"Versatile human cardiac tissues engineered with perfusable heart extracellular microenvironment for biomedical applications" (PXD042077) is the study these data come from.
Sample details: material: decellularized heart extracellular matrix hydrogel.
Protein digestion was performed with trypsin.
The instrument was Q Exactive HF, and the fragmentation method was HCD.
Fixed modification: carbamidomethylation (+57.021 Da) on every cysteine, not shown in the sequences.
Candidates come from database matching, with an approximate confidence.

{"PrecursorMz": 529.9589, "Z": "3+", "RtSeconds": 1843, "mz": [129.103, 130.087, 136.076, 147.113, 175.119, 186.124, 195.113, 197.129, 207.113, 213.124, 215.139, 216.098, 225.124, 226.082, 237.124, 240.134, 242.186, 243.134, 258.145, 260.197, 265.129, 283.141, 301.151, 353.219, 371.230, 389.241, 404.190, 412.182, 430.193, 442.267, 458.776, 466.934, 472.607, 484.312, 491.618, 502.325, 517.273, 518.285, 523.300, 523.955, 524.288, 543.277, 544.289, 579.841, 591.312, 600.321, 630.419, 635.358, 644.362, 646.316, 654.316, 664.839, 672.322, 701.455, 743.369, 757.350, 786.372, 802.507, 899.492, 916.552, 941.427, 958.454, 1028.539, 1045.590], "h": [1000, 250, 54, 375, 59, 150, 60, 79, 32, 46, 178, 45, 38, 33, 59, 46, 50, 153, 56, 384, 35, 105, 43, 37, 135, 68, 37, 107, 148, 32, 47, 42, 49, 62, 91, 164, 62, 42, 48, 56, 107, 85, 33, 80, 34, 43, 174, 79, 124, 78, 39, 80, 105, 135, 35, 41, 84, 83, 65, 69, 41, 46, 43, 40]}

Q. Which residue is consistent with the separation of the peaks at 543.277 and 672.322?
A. Gap 129.045: glutamate (E), residue mass 129.043.

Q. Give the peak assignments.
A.
147.113 y1 +K
260.197 y2 +I
389.241 y3 +E
502.325 y4 +L
630.419 y5 +K
701.455 y6 +A
802.507 y7 +T
916.552 y8 +N
458.776 y8^2
1045.590 y9 +E
523.300 y9^2
579.841 y10^2 +L
644.362 y11^2 +E
472.607 y12^3 +K
491.618 y13^3 +G
301.151 b3 +DGK
430.193 b4 +E
543.277 b5 +L
672.322 b6 +E
786.372 b7 +N
958.454 b9 +TA
600.321 b11^2 +KL
664.839 b12^2 +E
129.103 y1-18
130.087 y1-17
242.186 y2-18
371.230 y3-18
484.312 y4-18
635.358 y11-18^2
283.141 b3-18
412.182 b4-18
654.316 b6-18
941.427 b9-17
591.312 b11-18^2
523.955 prec-18^3
524.288 prec-17^3
186.124 internal-GK
215.139 internal-EL-28
216.098 internal-NT
225.124 internal-EL-18
240.134 internal-KE-18
243.134 internal-EL
258.145 internal-KE
442.267 internal-AKLE

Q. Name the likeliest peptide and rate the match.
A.
1) DGKELENTAKLEIK (0.99)